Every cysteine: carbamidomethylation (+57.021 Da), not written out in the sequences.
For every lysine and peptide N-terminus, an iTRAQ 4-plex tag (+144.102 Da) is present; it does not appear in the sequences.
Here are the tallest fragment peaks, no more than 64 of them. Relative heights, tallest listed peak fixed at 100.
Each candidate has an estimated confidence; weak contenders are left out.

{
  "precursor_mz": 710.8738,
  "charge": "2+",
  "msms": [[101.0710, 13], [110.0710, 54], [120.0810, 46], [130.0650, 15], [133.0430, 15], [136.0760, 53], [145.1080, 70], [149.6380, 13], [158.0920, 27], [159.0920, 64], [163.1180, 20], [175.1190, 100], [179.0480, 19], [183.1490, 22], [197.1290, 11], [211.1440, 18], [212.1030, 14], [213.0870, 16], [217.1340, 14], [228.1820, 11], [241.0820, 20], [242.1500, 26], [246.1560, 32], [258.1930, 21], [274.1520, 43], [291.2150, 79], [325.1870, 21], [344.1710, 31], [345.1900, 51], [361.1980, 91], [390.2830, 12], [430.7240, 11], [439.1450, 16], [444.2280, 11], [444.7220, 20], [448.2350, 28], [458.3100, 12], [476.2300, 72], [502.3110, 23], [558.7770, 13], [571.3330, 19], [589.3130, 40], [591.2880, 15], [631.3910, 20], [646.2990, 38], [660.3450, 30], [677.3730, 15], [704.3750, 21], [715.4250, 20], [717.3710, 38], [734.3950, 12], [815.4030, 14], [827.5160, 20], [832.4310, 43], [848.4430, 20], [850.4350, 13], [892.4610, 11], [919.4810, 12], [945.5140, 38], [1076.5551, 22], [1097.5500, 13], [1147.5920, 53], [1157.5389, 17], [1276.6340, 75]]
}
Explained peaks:
- 101.07: immonium Q
- 145.11: intact tag
- 158.09: y1-17
- 159.09: immonium W
- 175.12: y1
- 242.15: internal LQ
- 246.16: a1
- 274.15: b1
- 344.17: y2-17
- 345.19: b2
- 361.20: y2
- 444.23: internal AMLQ
- 448.24: a3
- 476.23: b3
- 589.31: b4
- 591.29: y4
- 704.38: y5
- 717.37: b5
- 815.40: y6-17
- 832.43: y6
- 945.51: y7
- 1076.56: y8
- 1147.59: y9
Ranking: {"EAMLQITEWR": "99%"}
Formula: C60[13C]3H101N16[15N]O18S | Matched intensity: 50% | Bonds covered: 8 of 9 | Source protein: Uncharacterized protein C2orf81 homolog (Q9DAQ4) | Organism: Mus musculus

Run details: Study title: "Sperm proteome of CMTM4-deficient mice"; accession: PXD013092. The analysed material came from Mus musculus. Recorded for this sample: material: sperm; itraq mix: Cmtm4 knockout and wild type. Enzyme: trypsin. The mass spectrometer was Q Exactive.